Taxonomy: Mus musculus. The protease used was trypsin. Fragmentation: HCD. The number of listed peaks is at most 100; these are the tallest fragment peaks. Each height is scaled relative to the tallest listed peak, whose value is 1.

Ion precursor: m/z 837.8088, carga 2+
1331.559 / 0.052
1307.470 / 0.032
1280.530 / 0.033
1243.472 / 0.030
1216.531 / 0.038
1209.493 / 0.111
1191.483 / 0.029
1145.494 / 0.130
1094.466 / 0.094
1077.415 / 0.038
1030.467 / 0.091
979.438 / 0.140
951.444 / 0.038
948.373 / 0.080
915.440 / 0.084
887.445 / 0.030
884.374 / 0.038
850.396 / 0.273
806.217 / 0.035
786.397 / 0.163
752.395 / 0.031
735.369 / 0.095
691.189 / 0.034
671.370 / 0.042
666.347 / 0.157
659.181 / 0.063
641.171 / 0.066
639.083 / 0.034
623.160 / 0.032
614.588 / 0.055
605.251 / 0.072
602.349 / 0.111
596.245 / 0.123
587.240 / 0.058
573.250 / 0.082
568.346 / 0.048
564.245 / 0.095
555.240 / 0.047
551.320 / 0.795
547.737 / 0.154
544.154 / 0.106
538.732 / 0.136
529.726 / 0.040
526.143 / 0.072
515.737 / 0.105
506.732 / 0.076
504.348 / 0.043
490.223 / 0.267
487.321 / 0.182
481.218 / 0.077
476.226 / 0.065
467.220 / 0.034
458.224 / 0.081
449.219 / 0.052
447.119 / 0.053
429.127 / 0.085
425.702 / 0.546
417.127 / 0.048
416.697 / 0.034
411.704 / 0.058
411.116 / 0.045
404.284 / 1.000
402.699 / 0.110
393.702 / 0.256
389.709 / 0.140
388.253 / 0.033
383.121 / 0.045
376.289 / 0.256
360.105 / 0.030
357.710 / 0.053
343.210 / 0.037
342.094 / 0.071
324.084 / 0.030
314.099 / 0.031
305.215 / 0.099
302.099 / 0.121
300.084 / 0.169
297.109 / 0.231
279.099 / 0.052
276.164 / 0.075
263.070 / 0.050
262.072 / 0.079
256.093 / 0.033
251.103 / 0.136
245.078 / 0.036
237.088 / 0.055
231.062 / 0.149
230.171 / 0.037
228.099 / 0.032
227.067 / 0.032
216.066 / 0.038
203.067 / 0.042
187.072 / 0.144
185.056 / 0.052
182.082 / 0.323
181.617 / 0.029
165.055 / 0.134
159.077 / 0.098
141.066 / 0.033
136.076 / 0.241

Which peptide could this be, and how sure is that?
[TMTpro]-VM[Oxidation]DS[Phospho]DEDDADY (0.99)

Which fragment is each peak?
404.284: b1; 551.320: b2; 182.082: y1; 850.396: b5-98; 376.289: a1; 136.076: immonium Y; 297.109: y2; 487.321: b2-64; 666.347: b3; 979.438: b6-98; 302.099: internal DDA; 602.349: b3-64; 1209.493: b8-98; 305.215: tag ion; 735.369: b4-98; 1094.466: b7-98; 948.373: b5; 342.094: internal DED-18; 279.099: y2-18; 417.127: internal DDAD; 1077.415: b6; 884.374: b5-64; 1280.530: b9-98; 1307.470: b8; 1243.472: b8-64; 360.105: internal DED

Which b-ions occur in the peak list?
b1, b2, b3, b5, b6 and b8.

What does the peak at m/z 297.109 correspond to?
m/z 297.109, ion y2, the last 2 residues (DY), charge 1+.

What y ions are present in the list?
y1 and y2.

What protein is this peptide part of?
Programmed cell death protein 5 (Pdcd5, P56812), residues 116 to 126.